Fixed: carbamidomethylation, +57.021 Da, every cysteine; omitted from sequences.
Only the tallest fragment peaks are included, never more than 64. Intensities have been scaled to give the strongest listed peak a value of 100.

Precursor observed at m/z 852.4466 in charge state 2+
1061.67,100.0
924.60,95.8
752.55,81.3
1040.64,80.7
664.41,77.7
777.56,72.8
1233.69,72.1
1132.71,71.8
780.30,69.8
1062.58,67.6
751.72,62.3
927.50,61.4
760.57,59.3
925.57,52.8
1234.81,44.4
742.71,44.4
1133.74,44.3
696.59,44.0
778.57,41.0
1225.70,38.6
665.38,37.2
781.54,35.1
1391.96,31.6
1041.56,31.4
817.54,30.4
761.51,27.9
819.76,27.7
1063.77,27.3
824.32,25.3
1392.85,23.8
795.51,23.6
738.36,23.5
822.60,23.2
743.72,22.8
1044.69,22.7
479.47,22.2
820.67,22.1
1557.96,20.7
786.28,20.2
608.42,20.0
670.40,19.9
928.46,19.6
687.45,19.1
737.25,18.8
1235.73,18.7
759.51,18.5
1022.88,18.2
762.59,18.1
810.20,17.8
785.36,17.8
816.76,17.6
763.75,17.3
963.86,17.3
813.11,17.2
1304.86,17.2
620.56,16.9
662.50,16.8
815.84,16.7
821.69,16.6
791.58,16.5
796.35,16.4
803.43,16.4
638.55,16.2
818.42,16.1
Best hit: ALQSATAHFLGQNFAK
Reliability: secure
Modified residues: none
Calculated monoisotopic mass: 1702.8791 Da
Cleavages seen: 12 of 15
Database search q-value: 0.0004
Source protein: Proline--tRNA ligase (proS, Q600Q7)
Protein's organism: Mesomycoplasma hyopneumoniae
Precursor neutral mass: 1702.879 Da
Residues the ladder does not order: A1-L2, G11-Q12, F14-A15
Fragment assignments: y4 = 479.47, y6 = 664.41, y7 = 777.56, y8 = 924.60, y9 = 1061.67, y10 = 1132.71, y11 = 1233.69, y12 = 1304.86, y13 = 1391.96, y13(2+) = 696.59, y14(2+) = 760.57, b9 = 927.50, b10 = 1040.64, b12 = 1225.70, b13(2+) = 670.40, b15 = 1557.96, y7-H2O = 759.51, y6 iso1 = 665.38, y7 iso1 = 778.57, y8 iso1 = 925.57, b9 iso1 = 928.46, b10 iso1 = 1041.56, y9 iso1 = 1062.58, y10 iso1 = 1133.74, y11 iso1 = 1234.81, y13 iso1 = 1392.85

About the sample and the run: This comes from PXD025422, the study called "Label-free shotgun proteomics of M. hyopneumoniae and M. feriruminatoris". Species in the dataset: Mesomycoplasma hyopneumoniae 232 and Mycoplasma feriruminatoris. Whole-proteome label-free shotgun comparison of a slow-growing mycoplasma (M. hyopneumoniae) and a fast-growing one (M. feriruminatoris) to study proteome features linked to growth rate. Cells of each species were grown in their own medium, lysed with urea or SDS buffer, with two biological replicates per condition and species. The sample was digested using trypsin. Spectra were recorded on LTQ Orbitrap Velos using CID fragmentation. Expect fragment mass errors of up to 0.5 m/z.